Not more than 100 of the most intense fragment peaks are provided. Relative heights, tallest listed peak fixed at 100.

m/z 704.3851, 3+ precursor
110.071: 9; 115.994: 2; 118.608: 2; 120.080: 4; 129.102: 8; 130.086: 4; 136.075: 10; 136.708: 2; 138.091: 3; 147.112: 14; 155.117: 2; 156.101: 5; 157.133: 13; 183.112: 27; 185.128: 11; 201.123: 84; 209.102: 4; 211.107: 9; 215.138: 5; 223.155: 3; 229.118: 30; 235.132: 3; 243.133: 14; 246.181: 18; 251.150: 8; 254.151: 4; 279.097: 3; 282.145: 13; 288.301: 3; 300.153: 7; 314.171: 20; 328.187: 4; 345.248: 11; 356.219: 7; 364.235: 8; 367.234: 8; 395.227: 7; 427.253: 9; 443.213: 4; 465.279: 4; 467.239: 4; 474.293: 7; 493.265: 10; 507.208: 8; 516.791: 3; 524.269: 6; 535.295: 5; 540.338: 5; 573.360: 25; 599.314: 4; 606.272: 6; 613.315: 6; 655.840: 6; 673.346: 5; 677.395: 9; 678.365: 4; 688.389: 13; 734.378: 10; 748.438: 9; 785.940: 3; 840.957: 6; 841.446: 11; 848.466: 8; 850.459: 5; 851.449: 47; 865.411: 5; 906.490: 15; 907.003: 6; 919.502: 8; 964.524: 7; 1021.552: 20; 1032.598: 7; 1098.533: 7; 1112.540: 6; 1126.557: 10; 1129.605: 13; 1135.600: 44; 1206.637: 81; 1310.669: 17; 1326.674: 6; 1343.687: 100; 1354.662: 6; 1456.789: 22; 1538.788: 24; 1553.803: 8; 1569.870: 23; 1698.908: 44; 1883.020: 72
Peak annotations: 110.07 -> immonium H | 129.10 -> y1-H2O | 130.09 -> y1-NH3 | 136.08 -> immonium Y | 147.11 -> y1 | 157.13 -> internal AL-CO | 185.13 -> internal AL | 201.12 -> a2 | 209.10 -> internal HA | 211.11 -> b2-H2O | 215.14 -> internal LE-CO | 223.16 -> internal LH-CO | 229.12 -> b2 | 243.13 -> internal LE | 246.18 -> y2 | 251.15 -> internal LH | 279.10 -> internal YD | 282.15 -> b3-H2O | 300.15 -> b3 | 314.17 -> internal ALE | 328.19 -> internal VEV | 345.25 -> y3 | 356.22 -> internal LEI | 364.24 -> internal ILH | 395.23 -> b4-H2O | 427.25 -> internal ALEI | 443.21 -> internal DVEV | 474.29 -> y4 | 507.21 -> internal YDVE | 524.27 -> b5-H2O | 573.36 -> y5 | 688.39 -> y6 | 840.96 -> y15-H2O++ | 841.45 -> y15-NH3++ | 851.45 -> y7 | 906.49 -> y16++ | 964.52 -> y8 | 1021.55 -> y9 | 1129.61 -> b11-H2O | 1135.60 -> y10 | 1206.64 -> y11 | 1326.67 -> y12-NH3 | 1343.69 -> y12 | 1456.79 -> y13 | 1538.79 -> b14 | 1569.87 -> y14 | 1698.91 -> y15 | 1883.02 -> y17
Proposed sequence: EVALEILHANGIYDVEVVK (99%)
Elemental formula: C96H155N23O30; Calculated monoisotopic mass: 2110.1310 Da; Precursor error: +1.2 ppm; Share of listed intensity explained: 79%; Bond coverage: 17 of 18; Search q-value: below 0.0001; Measured neutral mass: 2110.133 Da; Order taken from the database: E1-V2

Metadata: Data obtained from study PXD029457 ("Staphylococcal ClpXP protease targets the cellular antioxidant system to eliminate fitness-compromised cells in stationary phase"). Sampled organism(s): Staphylococcus aureus. The proteins had been digested by trypsin. The instrument used was Orbitrap Fusion Lumos.